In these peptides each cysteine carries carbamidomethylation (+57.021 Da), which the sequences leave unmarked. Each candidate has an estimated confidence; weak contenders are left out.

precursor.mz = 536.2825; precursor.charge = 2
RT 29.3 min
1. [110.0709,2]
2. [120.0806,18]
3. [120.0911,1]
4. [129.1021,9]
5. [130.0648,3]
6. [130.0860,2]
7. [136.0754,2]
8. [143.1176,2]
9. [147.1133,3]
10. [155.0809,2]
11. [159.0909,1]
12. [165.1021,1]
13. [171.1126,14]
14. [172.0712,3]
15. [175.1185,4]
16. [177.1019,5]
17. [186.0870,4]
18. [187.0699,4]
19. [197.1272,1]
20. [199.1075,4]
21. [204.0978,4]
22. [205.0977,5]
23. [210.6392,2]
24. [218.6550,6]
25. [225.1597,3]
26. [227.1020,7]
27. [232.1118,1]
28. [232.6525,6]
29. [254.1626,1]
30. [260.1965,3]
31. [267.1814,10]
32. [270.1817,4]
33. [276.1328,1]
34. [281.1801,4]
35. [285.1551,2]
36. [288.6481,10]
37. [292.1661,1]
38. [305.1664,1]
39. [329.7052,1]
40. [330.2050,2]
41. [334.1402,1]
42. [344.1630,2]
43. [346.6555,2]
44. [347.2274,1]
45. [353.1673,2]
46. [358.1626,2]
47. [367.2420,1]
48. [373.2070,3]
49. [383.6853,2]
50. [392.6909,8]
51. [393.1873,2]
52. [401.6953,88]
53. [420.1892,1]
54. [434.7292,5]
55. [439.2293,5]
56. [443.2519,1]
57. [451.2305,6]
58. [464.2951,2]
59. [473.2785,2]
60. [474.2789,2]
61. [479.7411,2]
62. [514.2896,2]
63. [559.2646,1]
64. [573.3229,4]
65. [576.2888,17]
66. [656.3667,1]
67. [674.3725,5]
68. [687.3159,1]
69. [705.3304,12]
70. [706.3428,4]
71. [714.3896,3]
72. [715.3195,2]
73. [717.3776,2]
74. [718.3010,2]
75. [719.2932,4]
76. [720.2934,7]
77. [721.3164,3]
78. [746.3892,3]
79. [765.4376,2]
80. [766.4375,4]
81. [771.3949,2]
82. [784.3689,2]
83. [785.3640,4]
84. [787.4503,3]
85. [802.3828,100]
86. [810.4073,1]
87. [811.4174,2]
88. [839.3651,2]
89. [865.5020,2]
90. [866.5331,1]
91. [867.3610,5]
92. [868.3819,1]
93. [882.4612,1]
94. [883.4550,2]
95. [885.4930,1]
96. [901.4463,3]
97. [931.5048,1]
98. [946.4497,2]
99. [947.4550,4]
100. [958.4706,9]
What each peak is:
- y1, 175.12
- y3, 439.23
- y4, 576.29
- y4^2, 288.65
- y5, 705.33
- y5^2, 353.17
- y6, 802.38
- y6^2, 401.70
- y7, 901.45
- y7^2, 451.23
- y8, 958.47
- y8^2, 479.74
- b2, 171.11
- b3, 270.18
- y4-NH3, 559.26
- y5-H2O, 687.32
- y5-H2O^2, 344.16
- y6-H2O, 784.37
- y6-NH3, 785.36
- y6-H2O^2, 392.69
- a2, 143.12
- VP internal, 197.13
- PE-CO internal, 199.11
- PE internal, 227.10
- immonium H, 110.07
- immonium Y, 136.08
Best hit: LGVPEHTYR
Est. probability: 0.99
Other candidates: none
Elemental formula: C48H74N14O14 | Calculated monoisotopic mass: 1070.5509 Da | Precursor error: -0.4 ppm | Bonds covered: 7 of 8 | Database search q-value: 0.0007 | Source protein: Thy-1 membrane glycoprotein (Thy1, P01830) | Peptide ends: one end was not made by the enzyme

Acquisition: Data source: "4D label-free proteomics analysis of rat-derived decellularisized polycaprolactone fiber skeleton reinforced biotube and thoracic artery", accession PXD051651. Sample from Rattus norvegicus. Sample details: material: decellularized polycaprolactone fiber reinforced biotube. Protease for the digest: trypsin. MS2 spectra: HCD, acquired on Orbitrap Fusion.